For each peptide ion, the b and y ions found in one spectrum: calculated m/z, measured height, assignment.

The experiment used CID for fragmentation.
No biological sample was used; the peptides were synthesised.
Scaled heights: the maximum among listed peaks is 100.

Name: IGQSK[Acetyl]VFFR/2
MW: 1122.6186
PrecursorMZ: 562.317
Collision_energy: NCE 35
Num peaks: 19
171.113 2 b2
175.119 9 y1
299.171 13 b3
322.187 58 y2
369.719 2 y5++
386.203 7 b4
413.235 1 y6++
469.256 100 y3
477.264 66 y7++
505.775 31 y8++
556.309 9 b5
568.324 54 y4
655.377 30 b6
738.430 32 y5
802.446 29 b7
825.462 90 y6
949.514 16 b8
953.520 10 y7
1010.542 26 y8

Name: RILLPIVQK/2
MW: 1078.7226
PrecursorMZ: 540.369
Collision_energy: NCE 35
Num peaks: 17
275.171 13 y2
297.210 10 b5++
353.752 4 b6++
374.240 18 y3
383.277 5 b3
403.287 1 b7++
467.316 2 b8++
487.324 1 y4
496.361 45 b4
584.377 23 y5
593.413 3 b5
697.461 4 y6
706.497 83 b6
805.566 100 b7
810.545 3 y7
923.629 5 y8
933.624 49 b8

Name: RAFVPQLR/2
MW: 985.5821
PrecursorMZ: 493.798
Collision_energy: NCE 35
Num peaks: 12
175.119 38 y1
228.146 7 b2
288.203 3 y2
375.214 10 b3
474.282 100 b4
513.314 38 y4
571.335 3 b5
612.383 14 y5
699.394 55 b6
759.451 38 y6
812.478 48 b7
830.488 69 y7